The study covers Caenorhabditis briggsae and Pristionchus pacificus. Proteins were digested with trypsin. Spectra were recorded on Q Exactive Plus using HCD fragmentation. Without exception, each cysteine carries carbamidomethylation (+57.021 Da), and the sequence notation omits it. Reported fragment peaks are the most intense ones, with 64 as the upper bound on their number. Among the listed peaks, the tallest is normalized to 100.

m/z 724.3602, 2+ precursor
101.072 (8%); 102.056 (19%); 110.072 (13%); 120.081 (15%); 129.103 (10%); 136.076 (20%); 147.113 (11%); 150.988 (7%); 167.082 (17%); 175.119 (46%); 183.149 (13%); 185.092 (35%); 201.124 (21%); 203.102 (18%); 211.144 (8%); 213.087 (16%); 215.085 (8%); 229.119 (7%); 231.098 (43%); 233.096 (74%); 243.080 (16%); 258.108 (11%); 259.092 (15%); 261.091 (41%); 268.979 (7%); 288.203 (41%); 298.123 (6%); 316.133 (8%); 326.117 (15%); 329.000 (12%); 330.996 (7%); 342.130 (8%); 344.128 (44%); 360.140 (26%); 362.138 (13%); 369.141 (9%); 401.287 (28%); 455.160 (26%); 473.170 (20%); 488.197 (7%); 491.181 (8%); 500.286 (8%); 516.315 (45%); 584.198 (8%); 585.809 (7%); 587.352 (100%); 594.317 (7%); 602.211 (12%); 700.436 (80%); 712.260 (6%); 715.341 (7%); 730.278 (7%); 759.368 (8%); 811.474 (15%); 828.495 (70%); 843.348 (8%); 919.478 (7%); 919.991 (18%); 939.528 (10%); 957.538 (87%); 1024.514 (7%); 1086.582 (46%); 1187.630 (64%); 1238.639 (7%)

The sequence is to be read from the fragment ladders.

Charge 2+ and m/z 724.3602 put the neutral mass of the precursor at 1446.706 Da.

With water plus a proton (19.018) as the starting point, the y ladder from the C-terminus reads:
y1 175.119: +156.101 = R
y2 288.203: +113.084 = L/I
y3 401.287: +113.084 = L/I
y4 516.315: +115.028 = D
y5 587.352: +71.037 = A
y6 700.436: +113.084 = L/I
y7 828.495: +128.059 = Q
y8 957.538: +129.043 = E
y9 1086.582: +129.044 = E
y10 1187.630: +101.048 = T
Last y -> MH+ (whole peptide): 260.08 = a gap that fits E + M (order open)

From the N-terminus, the b series, with one proton (1.007) as its origin:
b2 261.091: +260.084 = a gap that fits E + M (order open)
b3 362.138: +101.047 = T
b4 491.181: +129.043 = E

Sequence with mass gaps: [260.084]TEEQLADLLR. L stands for leucine or isoleucine, which have the same mass.

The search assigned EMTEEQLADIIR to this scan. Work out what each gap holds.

- EM: calculated 260.083, observed 260.084
The whole peptide comes to 1446.702 Da, against 1446.706 measured.

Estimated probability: 0.99
Interpreted peaks:
175.12: y_1
288.20: y_2
401.29: y_3
516.32: y_4
587.35: y_5
700.44: y_6
828.50: y_7
957.54: y_8
1086.58: y_9
1187.63: y_10
594.32: y_10++
261.09: b_2
362.14: b_3
491.18: b_4
811.47: y_7-NH3
939.53: y_8-H2O
585.81: y_10-NH3++
243.08: b_2-H2O
344.13: b_3-H2O
473.17: b_4-H2O
602.21: b_5-H2O
730.28: b_6-H2O
102.06: a_1
233.10: a_2
201.12: internal DI-CO
203.10: internal TE-CO
213.09: internal TE-H2O
229.12: internal DI
231.10: internal TE
258.11: internal EQ
259.09: internal EE
342.13: internal TEE-H2O
360.14: internal TEE
488.20: internal TEEQ
101.07: imm Q